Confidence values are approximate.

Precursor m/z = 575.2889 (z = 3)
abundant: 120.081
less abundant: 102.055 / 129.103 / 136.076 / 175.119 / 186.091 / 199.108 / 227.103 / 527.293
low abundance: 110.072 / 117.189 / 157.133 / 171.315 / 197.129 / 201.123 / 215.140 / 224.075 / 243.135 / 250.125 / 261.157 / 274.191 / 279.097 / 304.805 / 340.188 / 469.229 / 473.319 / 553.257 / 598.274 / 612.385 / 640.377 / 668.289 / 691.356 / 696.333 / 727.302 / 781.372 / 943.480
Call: LREAGISSEIDYENK
Conf.: fairly high, 90%
Modified residues: none
Elemental formula: C73H118N20O28
Share of listed intensity explained: 34%
Cleavages seen: 6 of 14
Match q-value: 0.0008
Residues the ladder does not order: L1-G5, S7-E9, Y12-E13, N14-K15
Peak assignments:
102.055 → immonium E
129.103 → y1-H2O
136.076 → immonium Y
261.157 → y2
527.293 → b5
553.257 → y4
612.385 → a6
640.377 → b6
668.289 → y5
781.372 → y6
943.480 → b9

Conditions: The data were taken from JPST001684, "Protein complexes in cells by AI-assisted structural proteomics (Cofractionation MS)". The sample was taken from Bacillus subtilis subsp. subtilis str. 168. Conditions of this sample: strain: 168. The peptides result from digestion with trypsin. What were the spectra measured on? Q Exactive.